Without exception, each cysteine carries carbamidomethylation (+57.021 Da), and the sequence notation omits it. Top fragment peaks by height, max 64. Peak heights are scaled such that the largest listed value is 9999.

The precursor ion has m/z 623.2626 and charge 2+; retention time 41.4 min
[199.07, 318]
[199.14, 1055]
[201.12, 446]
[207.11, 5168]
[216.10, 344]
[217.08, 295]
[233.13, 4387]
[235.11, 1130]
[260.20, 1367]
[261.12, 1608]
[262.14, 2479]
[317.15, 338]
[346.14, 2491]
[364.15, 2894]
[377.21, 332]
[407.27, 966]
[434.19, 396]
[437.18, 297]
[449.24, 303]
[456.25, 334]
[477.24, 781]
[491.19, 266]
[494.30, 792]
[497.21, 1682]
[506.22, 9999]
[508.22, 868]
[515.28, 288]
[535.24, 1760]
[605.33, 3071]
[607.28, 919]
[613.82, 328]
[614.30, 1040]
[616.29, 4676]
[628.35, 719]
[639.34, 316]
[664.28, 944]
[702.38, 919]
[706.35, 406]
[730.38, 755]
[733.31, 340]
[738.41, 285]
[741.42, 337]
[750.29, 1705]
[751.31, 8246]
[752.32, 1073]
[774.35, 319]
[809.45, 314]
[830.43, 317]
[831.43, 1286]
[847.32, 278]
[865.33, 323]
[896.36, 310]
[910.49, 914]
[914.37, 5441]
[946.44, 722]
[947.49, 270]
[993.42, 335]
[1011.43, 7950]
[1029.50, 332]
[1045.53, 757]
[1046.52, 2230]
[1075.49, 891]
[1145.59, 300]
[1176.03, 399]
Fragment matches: 199.07 [SQ(deam)-H2O internal], 207.11 [a2], 217.08 [SQ(deam) internal], 233.13 [YP-CO internal], 235.11 [b2], 261.12 [YP internal], 262.14 [y2], 434.19 [y4], 497.21 [y9-H2O^2+], 506.22 [y9^2+], 535.24 [y5], 664.28 [y6], 733.31 [y7-H2O], 751.31 [y7], 896.36 [y8-H2O], 914.37 [y8], 993.42 [y9-H2O], 1011.43 [y9]
Putative peptide: AYPYSQ(deam)TGDDK [near certain, 99%]
Modifications: deamidation on Q6
Calculated monoisotopic mass: 1244.5197 Da
Error: -7.3 ppm
Bond coverage: 7 of 10
Protein: CCAAT/enhancer-binding protein zeta (CEBPZ, Q03701)
Species: Homo sapiens
Measured neutral mass: 1244.511 Da
Residues the ladder does not order: A1-Y2, G8-D9, D10-K11

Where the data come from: Organism(s): Homo sapiens. Recorded for this sample: run type: fraction series; material: cell lysate tryptic digest; method: 2D SCX-RP UHPLC-MS/MS, long gradients; fraction: SCX 10 mM salt step. Digested with trypsin. Fragmentation used: HCD.